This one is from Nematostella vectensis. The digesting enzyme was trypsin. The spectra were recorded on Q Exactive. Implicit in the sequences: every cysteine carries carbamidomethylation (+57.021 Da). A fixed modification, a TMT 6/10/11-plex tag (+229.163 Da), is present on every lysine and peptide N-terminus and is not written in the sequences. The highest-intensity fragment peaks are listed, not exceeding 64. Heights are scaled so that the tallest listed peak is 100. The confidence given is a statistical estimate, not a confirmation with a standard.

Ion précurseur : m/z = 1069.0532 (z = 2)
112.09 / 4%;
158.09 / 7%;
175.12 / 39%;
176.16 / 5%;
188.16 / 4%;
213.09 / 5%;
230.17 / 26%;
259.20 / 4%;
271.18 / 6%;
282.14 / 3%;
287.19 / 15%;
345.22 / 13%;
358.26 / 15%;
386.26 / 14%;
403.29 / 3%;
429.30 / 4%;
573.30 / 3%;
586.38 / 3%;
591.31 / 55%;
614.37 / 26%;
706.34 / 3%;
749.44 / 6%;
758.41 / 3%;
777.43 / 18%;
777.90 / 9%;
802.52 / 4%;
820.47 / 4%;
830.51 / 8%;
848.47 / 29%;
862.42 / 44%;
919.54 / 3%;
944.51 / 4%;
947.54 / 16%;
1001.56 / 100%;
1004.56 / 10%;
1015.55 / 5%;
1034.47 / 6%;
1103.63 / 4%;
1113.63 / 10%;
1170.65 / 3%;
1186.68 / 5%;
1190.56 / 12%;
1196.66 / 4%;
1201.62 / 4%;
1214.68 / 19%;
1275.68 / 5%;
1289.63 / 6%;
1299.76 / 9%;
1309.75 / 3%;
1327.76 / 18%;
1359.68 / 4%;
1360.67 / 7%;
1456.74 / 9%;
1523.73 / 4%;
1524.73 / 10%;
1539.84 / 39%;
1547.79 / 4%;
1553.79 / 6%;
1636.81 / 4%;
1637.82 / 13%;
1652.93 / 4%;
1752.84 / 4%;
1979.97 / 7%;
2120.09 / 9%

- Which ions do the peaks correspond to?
  591.31 = y(5), 862.42 = y(8), 175.12 = y(1), 848.47 = b(6), 614.37 = b(4), 230.17 = whole tag, 777.43 = b(5), 947.54 = b(7), 287.19 = b(1), 358.26 = a(2), 386.26 = b(2), 1190.56 = y(12), 1004.56 = b(8), 1360.67 = y(14), 158.09 = y(1)-NH3, 1034.47 = y(10), 1289.63 = y(13), 749.44 = a(5), 271.18 = y(2)-NH3, 1275.68 = b(11), 1103.63 = b(9), 1523.73 = y(15), 1636.81 = y(16), 820.47 = a(6), 259.20 = a(1), 112.09 = imm(R-NH3), 586.38 = a(4), 706.34 = y(6), 573.30 = y(5)-H2O, 919.54 = a(7)

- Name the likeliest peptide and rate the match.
  GVDIYAVGVGDGVDSSELR
P(correct): 99%
Lower-ranked matches: none

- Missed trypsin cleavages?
  It has none.

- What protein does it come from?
  Uncharacterized protein (NEMVEDRAFT_v1g215413, A7SPH4), residues 232 to 250.